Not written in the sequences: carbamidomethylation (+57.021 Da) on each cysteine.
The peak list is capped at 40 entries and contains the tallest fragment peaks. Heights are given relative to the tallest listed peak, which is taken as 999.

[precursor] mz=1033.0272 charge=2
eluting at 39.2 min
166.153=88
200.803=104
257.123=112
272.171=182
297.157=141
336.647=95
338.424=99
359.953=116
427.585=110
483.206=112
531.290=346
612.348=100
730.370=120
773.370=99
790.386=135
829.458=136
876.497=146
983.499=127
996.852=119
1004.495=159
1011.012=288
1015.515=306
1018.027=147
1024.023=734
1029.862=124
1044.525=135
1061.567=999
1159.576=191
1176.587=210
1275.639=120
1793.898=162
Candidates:
#1 VSQSTSSLVDTSVSATSRPR (90%)
Mods: none
Elemental formula: C83H145N27O34
Calculated monoisotopic mass: 2064.0447 Da
Precursor mass error: -2.4 ppm
Matched intensity: 60%
Cleavages seen: 5 of 19
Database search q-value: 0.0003
From protein: Patatin-like phospholipase domain-containing protein 6 (PNPLA6, Q8IY17)
Labelled peaks: 272.171 -> y2, 1061.567 -> y10, 531.290 -> y10(2+), 1176.587 -> y11, 983.499 -> y19(2+), 790.386 -> b8, 1004.495 -> b10, 1793.898 -> b18, 1044.525 -> y10-NH3, 1159.576 -> y11-NH3, 297.157 -> b3-H2O, 773.370 -> b8-NH3, 1024.023 -> parent-H2O(2+)

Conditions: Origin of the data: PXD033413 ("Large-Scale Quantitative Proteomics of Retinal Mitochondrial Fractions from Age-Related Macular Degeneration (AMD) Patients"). Sample from Homo sapiens. Recorded for this sample: material: retinal pigment epithelium, organelle-enriched fraction; clinical group: no AMD (Minnesota Grading System stage 1). Cleavage enzyme: trypsin. Tandem mass spectra were obtained on Orbitrap Fusion Lumos.